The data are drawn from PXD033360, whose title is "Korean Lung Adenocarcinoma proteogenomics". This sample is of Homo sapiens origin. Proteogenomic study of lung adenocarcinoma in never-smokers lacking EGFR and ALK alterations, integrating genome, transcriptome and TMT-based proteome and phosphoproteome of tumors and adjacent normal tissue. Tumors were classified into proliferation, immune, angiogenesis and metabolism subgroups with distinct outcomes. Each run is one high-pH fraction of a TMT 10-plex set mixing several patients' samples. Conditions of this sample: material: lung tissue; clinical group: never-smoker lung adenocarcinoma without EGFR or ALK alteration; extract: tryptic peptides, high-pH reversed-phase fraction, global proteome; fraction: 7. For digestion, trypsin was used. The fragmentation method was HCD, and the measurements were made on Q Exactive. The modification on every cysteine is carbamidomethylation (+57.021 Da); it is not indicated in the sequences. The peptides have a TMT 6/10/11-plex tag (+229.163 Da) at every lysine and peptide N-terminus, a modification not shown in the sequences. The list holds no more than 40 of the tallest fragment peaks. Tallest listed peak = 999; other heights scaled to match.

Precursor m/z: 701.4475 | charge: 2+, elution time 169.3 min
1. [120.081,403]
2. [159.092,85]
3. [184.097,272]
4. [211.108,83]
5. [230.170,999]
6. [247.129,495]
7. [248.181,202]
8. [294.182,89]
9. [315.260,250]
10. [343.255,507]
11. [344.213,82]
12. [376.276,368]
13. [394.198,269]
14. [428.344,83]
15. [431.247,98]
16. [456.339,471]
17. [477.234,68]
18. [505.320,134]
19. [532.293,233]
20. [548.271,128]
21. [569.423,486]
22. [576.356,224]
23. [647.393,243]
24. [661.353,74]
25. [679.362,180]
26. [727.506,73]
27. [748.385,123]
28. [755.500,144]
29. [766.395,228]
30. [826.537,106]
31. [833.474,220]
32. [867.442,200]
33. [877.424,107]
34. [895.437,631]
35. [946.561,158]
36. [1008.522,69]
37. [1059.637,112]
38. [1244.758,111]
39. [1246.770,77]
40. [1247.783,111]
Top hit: LLLWAAEK
Conf.: secure
Next best: nothing close
Modifications: only the fixed ones; Elemental formula: C62[13C]8H114N12[15N]2O15; Error: +0.5 ppm; Intensity explained: 52%; Backbone bonds with an ion: 7 of 7; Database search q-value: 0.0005; Neutral mass: 1400.880 Da; Stretches of unproven order: none
Peak assignments: 230.170 is intact tag | 343.255 is b1 | 569.423 is b3 | 456.339 is b2 | 376.276 is y1 | 315.260 is a1 | 647.393 is y4 | 576.356 is y3 | 833.474 is y5 | 946.561 is y6 | 755.500 is b4 | 505.320 is y2 | 1059.637 is y7 | 826.537 is b5 | 159.092 is W immonium | 428.344 is a2 | 727.506 is a4